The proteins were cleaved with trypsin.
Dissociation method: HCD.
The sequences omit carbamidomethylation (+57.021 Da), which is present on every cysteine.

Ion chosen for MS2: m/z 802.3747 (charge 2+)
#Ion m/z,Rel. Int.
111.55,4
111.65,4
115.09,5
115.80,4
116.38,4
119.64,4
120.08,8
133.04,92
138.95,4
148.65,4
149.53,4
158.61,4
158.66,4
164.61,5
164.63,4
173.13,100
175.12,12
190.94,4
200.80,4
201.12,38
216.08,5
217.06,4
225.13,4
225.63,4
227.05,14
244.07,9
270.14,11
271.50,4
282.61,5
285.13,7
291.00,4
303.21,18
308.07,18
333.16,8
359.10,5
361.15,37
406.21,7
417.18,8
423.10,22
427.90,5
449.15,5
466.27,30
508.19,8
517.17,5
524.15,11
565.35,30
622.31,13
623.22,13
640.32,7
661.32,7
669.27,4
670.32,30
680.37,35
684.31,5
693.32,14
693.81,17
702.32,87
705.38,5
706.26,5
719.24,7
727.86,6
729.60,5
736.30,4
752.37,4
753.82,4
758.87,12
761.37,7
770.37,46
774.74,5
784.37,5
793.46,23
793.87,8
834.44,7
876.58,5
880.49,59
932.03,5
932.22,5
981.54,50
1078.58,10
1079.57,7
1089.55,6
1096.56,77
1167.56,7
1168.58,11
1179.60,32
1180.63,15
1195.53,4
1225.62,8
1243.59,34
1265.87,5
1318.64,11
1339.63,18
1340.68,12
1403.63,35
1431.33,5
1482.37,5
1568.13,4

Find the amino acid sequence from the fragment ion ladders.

The precursor at m/z 802.3747 with charge 2+ has a neutral mass of 1602.735 Da.

y ions read from the C-terminal end; the starting point is water plus a proton (19.018):
y2 303.21: +284.19 = a gap (could be K + R, in either order)
y3 466.27: +163.06 = Y
y4 565.35: +99.08 = V
y5 680.37: +115.02 = D
y6 793.46: +113.09 = L/I
y7 880.49: +87.03 = S
y8 981.54: +101.05 = T
y9 1096.56: +115.02 = D
y10 1243.59: +147.03 = M(+15.99)
y11 1403.63: +160.04 = C(+57.02)
The last y ion falls 200.11 short of MH+, which corresponds to a gap (could be L/I + S, or T + V, in either order)

From a start of one proton (1.007), the b ions read from the N-terminal end:
b2 201.12: +200.11 = a gap (could be L/I + S, or T + V, in either order)
b3 361.15: +160.03 = C(+57.02)
b4 508.19: +147.04 = M(+15.99)
b5 623.22: +115.03 = D

Combined: <gap 200.11>CM(ox)DTSLDVY<gap 284.19>. These steps give only the mass of each gap. L is written for L/I.

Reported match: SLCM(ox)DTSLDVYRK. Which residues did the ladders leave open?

200.11 = SL (calculated 200.116)
284.19 = RK (calculated 284.196)
Whole peptide: calculated 1602.738 Da, measured 1602.735.

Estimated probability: 0.99
Peaks accounted for: y2 (303.21), y3 (466.27), y4 (565.35), y5 (680.37), y6 (793.46), y7 (880.49), y8 (981.54), y9 (1096.56), y10 (1243.59), y10^2 (622.31), y11 (1403.63), y11^2 (702.32), y12^2 (758.87), b2 (201.12), b3 (361.15), b4 (508.19), b5 (623.22), y10-CH4SO (1179.60), y11-CH4SO (1339.63), y11-CH4SO^2 (670.32), y11-H2O^2 (693.32), y11-NH3^2 (693.81), b6-H2O (706.26), a2 (173.13), a3 (333.16), parent-CH4SO^2 (770.37), parent-NH3^2 (793.87), internal CM(ox) (308.07), internal CM(ox)D (423.10), imm. C(cam) (133.04)